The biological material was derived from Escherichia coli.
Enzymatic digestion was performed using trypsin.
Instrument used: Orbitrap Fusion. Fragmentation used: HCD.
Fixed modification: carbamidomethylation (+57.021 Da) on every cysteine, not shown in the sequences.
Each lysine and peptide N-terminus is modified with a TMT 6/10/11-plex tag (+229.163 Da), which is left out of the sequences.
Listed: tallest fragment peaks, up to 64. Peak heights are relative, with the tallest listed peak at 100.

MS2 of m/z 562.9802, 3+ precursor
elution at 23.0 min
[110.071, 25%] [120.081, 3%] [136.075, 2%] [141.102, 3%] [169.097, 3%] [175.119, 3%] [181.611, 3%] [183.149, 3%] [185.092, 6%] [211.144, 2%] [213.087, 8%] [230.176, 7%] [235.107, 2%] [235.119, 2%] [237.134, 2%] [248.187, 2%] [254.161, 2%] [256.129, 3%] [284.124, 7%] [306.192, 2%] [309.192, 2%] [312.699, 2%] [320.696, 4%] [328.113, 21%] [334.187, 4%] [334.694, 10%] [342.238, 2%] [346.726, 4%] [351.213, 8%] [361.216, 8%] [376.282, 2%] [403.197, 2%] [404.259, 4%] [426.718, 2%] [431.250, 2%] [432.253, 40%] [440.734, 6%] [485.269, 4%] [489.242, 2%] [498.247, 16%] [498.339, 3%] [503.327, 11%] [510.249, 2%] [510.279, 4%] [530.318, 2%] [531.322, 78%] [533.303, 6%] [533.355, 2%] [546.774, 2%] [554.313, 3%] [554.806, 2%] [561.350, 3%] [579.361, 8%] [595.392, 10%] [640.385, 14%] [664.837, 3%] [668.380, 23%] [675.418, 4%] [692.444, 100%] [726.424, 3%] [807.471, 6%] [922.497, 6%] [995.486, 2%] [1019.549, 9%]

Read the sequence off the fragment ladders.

Charge 3+ and m/z 562.9802 put the neutral mass of the precursor at 1685.919 Da.

The y series goes from the C-terminus, and its starting value is water plus a proton (19.018):
y ion 342.238: +323.220 = a gap, not read here
y ion 498.339: +156.101 = R
y ion 595.392: +97.053 = P
y ion 692.444: +97.052 = P
y ion 807.471: +115.027 = D
y ion 922.497: +115.026 = D
y ion 1019.549: +97.052 = P
How far from the last y ion to MH+? 667.38 = a gap, not read here

Series: b; read from: N-terminus; start: a proton (1.007):
b1 361.216: +360.209 = M with the terminal +229.16
b2 432.253: +71.037 = A
b3 531.322: +99.069 = V
b4 668.380: +137.058 = H
b ion 995.486: +327.106 = a gap, not read here

Combined: MAVHPDDPPR{323.220}. These steps give only the mass of each gap.

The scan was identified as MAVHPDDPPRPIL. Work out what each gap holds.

323.220 = PIL (calculated 323.221)
Whole peptide: calculated 1685.913 Da, measured 1685.919.

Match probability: 99%
Peak labels:
y6 692.44
b3 531.32
b2 432.25
imm(H) 110.07
b4 668.38
PDD internal 328.11
b7++ 498.25
a4 640.39
a3 503.33
b4++ 334.69
y5 595.39
y9 1019.55
PD internal 213.09
b1 361.22
PPR internal 351.21
b6++ 440.73
y8 922.50
y7 807.47
PD-CO internal 185.09
y9++ 510.28
a2 404.26
y6-NH3 675.42
VHP internal 334.19
y6++ 346.73
PI-CO internal 183.15
y4 498.34
b10-NH3++ 664.84
PPRPI internal 561.35
y3 342.24
PR internal 254.16
HP internal 235.12
b8++ 546.77
PI internal 211.14
VH internal 237.13
b7-H2O++ 489.24
b7 995.49